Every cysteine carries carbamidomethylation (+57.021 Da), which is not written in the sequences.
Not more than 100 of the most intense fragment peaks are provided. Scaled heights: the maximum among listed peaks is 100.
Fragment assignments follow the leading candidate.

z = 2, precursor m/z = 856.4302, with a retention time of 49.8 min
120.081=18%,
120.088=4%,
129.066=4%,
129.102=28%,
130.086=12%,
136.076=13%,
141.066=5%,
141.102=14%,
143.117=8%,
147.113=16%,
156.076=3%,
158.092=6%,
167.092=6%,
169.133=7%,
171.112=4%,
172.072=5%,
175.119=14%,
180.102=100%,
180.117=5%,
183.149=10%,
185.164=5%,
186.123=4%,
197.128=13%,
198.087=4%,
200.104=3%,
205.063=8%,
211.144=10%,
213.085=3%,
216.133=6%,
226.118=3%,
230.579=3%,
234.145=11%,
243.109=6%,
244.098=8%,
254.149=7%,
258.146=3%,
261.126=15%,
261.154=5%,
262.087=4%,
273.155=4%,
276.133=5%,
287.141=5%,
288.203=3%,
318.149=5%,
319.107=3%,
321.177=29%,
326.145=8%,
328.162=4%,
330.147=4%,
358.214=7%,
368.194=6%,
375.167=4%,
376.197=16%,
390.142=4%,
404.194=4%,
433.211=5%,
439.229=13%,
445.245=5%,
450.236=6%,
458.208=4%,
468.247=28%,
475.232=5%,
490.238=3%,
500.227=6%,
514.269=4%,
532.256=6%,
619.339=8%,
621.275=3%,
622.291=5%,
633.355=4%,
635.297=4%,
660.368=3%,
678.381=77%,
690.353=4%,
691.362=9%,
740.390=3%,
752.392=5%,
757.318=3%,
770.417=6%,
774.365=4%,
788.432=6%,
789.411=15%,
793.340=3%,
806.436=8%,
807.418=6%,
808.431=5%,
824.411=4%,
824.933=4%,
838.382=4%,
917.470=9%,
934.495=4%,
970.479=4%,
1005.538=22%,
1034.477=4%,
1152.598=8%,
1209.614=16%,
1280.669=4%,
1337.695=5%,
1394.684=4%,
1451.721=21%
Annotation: y1 = 147.11, y2 = 234.15, y3 = 321.18, y4 = 468.25, y6 = 678.38, y7 = 806.44, y8 = 934.50, y9 = 1005.54, y10 = 1152.60, y11 = 1209.61, y12 = 1280.67, y13 = 1337.70, y14 = 1394.68, y15 = 1451.72, b2 = 261.13, b3 = 318.15, b4 = 375.17, b11 = 1034.48, y1-H2O = 129.10, y1-NH3 = 130.09, y2-H2O = 216.13, y4-H2O = 450.24, y6-H2O = 660.37, y7-H2O = 788.43, y7-NH3 = 789.41, y8-NH3 = 917.47, b2-CH4SO = 197.13, b3-CH4SO = 254.15, b5-CH4SO = 368.19, b6-CH4SO = 439.23, int GGG = 172.07, int GGGA = 243.11, int M(+15.99)GG = 262.09, int AGF = 276.13, int M(+15.99)GGG = 319.11, int AQQ = 328.16, int PLF = 358.21, int GFAQ = 404.19, int PLFS = 445.25, int FAQQ = 475.23, imm. F = 120.08
Match: LM(+15.99)GGGAGFAQQPLFSSK
Conf.: confident
Monoisotopic mass: 1710.8399 Da
Precursor mass error: +3.4 ppm
Bonds covered: 14 of 16
From protein: UPF0441 protein YgiB (ygiB, Q8XBP4)
Protein's organism: Escherichia coli
Precursor neutral mass: 1710.846 Da

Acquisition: The sample derives from Escherichia coli. Proteins were cut into peptides with trypsin. The spectra come from Q Exactive, and fragmentation was by HCD.